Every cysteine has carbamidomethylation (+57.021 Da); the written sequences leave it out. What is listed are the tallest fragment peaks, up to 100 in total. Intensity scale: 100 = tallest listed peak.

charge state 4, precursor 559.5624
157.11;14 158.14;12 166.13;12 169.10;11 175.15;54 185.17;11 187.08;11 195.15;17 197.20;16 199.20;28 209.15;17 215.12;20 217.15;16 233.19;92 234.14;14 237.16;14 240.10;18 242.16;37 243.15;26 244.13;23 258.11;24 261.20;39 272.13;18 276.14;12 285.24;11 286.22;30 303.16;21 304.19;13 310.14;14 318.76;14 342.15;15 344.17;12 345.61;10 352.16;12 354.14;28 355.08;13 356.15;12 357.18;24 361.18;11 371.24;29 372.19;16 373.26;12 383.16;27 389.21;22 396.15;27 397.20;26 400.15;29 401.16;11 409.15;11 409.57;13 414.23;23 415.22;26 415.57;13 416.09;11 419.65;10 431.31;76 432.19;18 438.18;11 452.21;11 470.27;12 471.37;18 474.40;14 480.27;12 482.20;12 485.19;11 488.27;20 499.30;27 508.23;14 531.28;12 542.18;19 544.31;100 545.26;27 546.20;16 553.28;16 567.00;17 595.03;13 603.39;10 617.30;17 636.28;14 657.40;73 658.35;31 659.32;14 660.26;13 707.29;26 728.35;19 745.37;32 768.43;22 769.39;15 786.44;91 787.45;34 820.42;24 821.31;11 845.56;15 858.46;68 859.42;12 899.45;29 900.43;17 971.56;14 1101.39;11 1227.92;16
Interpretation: KGVDVHALKEQMLELLQQR - secure
PTMs: none | Elemental formula: C97H167N29O29S | Theoretical neutral mass: 2234.2205 Da | Intensity explained: 38% | Cleavages seen: 13 of 18 | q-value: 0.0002 | Precursor neutral mass: 2234.220 Da
Fragment ions:
y1-H2O 157.11
b2-NH3 169.10
y1 175.15
b3 or y2-H2O 285.24
y2 303.16
b6++ 318.76
b4-NH3 383.16
b4 400.15
b4 isotope 401.16
y3-NH3 414.23
y3 431.31
y3 isotope 432.19
b5 499.30
y4 544.31
y4 isotope 545.26
b11++ 603.39
b6 636.28
y5 657.40
y5 isotope 658.35
b7 707.29
y6-H2O 768.43
y6 786.44
y6 isotope 787.45
b8 820.42
b8 isotope 821.31
y7 899.45
y7 isotope 900.43

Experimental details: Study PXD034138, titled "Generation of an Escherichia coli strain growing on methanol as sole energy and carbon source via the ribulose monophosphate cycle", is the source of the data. The sample analysed here came from Escherichia coli. Sample details: material: cells. Digestion of the proteins employed trypsin. Data were collected on Orbitrap Fusion Lumos. Fragment tolerance: 0.5 m/z.